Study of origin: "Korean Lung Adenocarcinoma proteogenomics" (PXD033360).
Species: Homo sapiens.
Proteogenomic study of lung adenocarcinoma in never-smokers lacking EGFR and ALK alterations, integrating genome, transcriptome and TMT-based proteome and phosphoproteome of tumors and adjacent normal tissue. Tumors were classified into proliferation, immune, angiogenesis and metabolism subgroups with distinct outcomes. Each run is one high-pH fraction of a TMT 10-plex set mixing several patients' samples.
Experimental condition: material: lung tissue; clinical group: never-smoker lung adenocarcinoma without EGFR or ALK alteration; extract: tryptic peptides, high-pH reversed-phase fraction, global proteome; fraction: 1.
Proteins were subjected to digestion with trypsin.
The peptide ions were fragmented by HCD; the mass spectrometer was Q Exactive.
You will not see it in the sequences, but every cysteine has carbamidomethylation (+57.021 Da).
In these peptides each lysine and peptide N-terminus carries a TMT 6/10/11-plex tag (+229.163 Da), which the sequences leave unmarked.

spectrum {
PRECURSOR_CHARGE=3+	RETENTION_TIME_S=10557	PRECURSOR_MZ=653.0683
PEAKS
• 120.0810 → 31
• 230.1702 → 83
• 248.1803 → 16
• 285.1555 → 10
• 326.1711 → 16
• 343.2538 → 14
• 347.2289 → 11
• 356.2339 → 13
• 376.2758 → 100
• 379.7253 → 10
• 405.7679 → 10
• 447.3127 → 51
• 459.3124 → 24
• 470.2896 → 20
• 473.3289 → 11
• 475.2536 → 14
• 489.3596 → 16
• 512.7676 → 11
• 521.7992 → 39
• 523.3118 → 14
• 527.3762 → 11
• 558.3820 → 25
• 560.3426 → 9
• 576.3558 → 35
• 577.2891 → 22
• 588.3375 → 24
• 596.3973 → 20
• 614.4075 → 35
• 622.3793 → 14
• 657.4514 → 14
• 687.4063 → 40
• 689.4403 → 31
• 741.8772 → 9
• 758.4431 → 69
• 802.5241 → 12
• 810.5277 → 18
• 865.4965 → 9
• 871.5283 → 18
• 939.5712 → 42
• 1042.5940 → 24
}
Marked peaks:
376.2758: y1
447.3127: y2
576.3558: y3
689.4403: y4
802.5241: y5
475.2536: b2
588.3375: b3
687.4063: b4
758.4431: b5
871.5283: b6
1042.5940: b8
560.3426: a3
285.1555: int. ING
230.1702: intact tag
Top hit: MNLVAINGLLLEAK, 99%
Modified residues: only the fixed ones | Cleavages seen: 11 of 13 | Source protein: TPR and ankyrin repeat-containing protein 1 (TRANK1, O15050)